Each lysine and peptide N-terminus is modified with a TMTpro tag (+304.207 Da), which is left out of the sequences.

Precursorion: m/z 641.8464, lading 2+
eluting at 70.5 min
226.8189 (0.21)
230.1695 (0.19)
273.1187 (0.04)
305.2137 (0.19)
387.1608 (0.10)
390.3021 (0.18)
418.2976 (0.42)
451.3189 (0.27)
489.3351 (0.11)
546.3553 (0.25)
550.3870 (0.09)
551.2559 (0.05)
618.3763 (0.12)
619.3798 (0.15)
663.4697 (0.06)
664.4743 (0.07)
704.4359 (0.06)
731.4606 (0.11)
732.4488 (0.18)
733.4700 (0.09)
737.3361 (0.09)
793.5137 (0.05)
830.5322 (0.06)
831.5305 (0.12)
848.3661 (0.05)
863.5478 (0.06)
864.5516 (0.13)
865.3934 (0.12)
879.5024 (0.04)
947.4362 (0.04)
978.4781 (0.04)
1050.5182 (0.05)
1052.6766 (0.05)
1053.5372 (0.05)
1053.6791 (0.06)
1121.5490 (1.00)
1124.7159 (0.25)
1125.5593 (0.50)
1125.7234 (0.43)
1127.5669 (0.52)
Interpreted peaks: {"418.30": "b1", "546.36": "b2", "305.21": "intact tag", "390.30": "a1", "865.39": "y6", "387.16": "y3-NH3", "737.34": "y5", "704.44": "a3", "551.26": "y4", "848.37": "y6-NH3", "879.50": "b4", "273.12": "y2-NH3"}
Top hit: IQWFNDR
Assignment confidence: 99%
Lower-ranked matches: none found
Modified residues: only the fixed ones
Theoretical neutral mass: 1281.6791 Da
Precursor mass error: -0.6 ppm
Matched intensity: 24%
Cleavages seen: 4 of 6
Species: Bdellovibrio bacteriovorus
Measured neutral mass: 1281.678 Da

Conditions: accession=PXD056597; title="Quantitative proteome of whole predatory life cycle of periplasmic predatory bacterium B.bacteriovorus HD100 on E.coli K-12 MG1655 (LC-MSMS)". Material from Bdellovibrio bacteriovorus HD100 was analysed. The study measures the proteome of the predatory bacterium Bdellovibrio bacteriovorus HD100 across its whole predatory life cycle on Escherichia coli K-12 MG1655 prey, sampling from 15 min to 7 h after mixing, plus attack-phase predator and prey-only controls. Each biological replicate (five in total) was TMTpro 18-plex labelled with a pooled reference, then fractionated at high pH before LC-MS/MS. Conditions of this sample: strain: HD100 and K-12 MG1655; material: cell pellet; genotype: wild type; medium: Ca/HEPES buffer. The protease used was trypsin. For these measurements the instrument was Orbitrap Fusion Lumos.